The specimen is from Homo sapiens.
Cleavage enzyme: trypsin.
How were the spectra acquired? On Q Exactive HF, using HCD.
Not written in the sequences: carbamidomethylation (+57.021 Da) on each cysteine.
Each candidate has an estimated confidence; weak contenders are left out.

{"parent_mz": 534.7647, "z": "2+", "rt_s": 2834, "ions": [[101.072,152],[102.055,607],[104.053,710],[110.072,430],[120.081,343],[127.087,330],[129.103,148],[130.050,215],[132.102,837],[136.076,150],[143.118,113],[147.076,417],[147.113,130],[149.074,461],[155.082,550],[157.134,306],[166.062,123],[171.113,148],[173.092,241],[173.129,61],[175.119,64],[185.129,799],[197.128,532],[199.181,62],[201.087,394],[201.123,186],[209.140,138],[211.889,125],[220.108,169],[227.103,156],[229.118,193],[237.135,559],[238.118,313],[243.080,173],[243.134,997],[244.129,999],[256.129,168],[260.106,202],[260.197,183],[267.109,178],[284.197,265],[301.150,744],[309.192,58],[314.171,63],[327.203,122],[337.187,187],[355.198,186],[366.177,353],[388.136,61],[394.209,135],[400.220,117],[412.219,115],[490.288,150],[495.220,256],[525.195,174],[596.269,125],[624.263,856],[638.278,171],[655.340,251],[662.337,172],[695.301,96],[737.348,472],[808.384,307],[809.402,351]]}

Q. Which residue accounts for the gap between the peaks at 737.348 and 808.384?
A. A difference of 71.036 is observed; it matches alanine (A), residue mass 71.037.

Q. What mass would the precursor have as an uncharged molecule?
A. In daltons, 1067.515, from (m/z − 1.00728) × 2.

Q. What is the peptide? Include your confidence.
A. {"VHEEEIAEL": "secure"}

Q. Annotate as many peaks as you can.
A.
243.134	y2-H2O
624.263	b5
132.102	y1
102.055	immonium E
237.135	b2
737.348	b6
110.072	immonium H
366.177	b3
808.384	b7
495.220	b4
525.195	int HEEE
209.140	a2
596.269	a5
314.171	y3-H2O
388.136	int EEE

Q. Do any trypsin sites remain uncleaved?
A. None were missed.

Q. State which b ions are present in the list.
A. b2, b3, b4, b5, b6 and b7.

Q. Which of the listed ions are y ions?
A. y1.